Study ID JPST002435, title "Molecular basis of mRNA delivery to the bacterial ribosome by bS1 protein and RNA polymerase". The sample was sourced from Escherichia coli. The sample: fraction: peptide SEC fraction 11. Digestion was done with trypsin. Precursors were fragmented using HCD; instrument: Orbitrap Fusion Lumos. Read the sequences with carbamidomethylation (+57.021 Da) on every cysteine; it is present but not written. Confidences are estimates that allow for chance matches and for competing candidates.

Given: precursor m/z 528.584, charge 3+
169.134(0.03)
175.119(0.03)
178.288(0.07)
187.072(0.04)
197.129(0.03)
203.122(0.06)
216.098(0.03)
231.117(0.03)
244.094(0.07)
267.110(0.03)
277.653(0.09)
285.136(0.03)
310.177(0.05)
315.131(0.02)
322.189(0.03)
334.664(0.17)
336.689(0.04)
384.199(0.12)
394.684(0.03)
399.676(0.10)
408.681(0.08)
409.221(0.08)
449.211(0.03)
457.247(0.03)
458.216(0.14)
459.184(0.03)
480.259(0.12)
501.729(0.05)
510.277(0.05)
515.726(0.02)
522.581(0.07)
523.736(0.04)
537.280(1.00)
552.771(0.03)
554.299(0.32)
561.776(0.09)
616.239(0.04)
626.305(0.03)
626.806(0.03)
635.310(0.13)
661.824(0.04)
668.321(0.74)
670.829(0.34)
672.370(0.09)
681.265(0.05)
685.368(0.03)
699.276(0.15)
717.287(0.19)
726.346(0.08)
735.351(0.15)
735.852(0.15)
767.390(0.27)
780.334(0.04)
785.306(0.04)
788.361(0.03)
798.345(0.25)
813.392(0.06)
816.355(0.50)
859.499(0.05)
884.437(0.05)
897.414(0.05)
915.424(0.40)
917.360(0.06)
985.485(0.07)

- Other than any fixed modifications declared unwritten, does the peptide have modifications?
  None to report.

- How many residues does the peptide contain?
  14 residues.

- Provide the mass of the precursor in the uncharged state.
  First m/z − 1.00728, then × 3: 1582.730 Da.

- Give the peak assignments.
  y2+ +YK (310.177), y3+ +F (457.247), y4+ +P (554.299), y4++ (277.653), y7+ +GCI (884.437), y8+ +T (985.485), y9++ +H (561.776), y10++ +F (635.310), y11++ +A (670.829), y12++ +E (735.351), b3+ +GGE (244.094), b4+ +A (315.131), b9+ (917.360), b9++ (459.184), b10++ +I (515.726), y9-H2O++ (552.771), y10-H2O++ (626.305), y11-H2O++ (661.824), y12-H2O++ (726.346), a3+ (216.098), precursor-H2O+++ (522.581), y10-H2O++ iso1 (626.806), y12++ iso1 (735.852)

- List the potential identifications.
  GGEAFHTGCIPFYK, probability 99%
Likely also present: EHGYETVVMGASFR, 3+, precursor 528.25. Ions: y1+ (175.119), b2+ (267.110), y2+ (322.189), y3+ (409.221), y4+ (480.259), y5+ (537.280), b5+ (616.239), y6+ (668.321), b6+ (717.287), y7+ (767.390), b7+ (816.355), b8+ (915.424)